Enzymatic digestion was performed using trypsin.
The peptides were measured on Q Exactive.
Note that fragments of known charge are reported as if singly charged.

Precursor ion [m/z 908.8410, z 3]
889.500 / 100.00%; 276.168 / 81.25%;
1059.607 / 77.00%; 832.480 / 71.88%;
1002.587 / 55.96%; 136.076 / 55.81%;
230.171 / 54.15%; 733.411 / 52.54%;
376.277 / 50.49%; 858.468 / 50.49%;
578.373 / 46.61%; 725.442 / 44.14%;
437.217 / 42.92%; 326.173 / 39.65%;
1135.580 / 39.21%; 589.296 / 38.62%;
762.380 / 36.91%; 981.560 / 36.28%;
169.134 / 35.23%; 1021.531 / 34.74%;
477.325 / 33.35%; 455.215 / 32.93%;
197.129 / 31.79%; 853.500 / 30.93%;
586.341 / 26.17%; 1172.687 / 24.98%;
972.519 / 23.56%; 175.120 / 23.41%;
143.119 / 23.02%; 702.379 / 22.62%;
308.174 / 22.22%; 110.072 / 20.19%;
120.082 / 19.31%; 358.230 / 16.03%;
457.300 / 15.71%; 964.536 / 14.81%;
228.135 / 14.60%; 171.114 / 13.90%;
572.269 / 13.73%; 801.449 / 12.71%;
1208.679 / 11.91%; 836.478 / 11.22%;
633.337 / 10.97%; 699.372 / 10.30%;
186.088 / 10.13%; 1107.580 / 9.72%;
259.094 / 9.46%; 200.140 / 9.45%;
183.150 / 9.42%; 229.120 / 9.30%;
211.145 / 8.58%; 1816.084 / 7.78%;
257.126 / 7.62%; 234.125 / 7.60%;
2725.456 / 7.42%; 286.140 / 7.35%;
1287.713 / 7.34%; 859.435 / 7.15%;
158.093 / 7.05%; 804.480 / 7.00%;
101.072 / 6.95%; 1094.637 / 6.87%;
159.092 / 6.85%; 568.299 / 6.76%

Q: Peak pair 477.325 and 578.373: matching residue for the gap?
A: A gap of 101.048 fits threonine (T), residue mass 101.048.

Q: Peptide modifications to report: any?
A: Yes. Present: a TMT 6/10/11-plex tag on the N-terminus and a TMT 6/10/11-plex tag on K21.

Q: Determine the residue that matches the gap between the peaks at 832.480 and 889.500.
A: A gap of 57.020 fits glycine (G), residue mass 57.021.

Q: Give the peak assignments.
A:
376.277 → y1+ +K(+229.16)
477.325 → y2+ +T
578.373 → y3+ +T
725.442 → y4+ +F
853.500 → y5+ +Q
981.560 → y6+ +Q
1094.637 → y7+ +I
1208.679 → y8+ +N
358.230 → b1+ +(+229.16)-Q
457.300 → b2+ +V
586.341 → b3+ +E
733.411 → b4+ +F
832.480 → b5+ +V
889.500 → b6+ +G
1002.587 → b7+ +I
1059.607 → b8+ +G
1172.687 → b9+ +I
1287.713 → b10+ +D
836.478 → y5-NH3+
964.536 → y6-NH3+
804.480 → a5+
143.119 → internal-GI-CO
158.093 → internal-AN-CO
171.114 → internal-GI
186.088 → internal-AN
200.140 → internal-NI-CO
228.135 → internal-NI
229.120 → internal-VE
257.126 → internal-QQ
286.140 → internal-GID
101.072 → Imm-Q
120.082 → Imm-F
230.171 → intact tag

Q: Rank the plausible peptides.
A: (+229.16)-QVEFVGIGIDSAANIQQFTTK(+229.16) - very high, 99%

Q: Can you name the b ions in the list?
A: b1, b2, b3, b4, b5, b6, b7, b8, b9 and b10.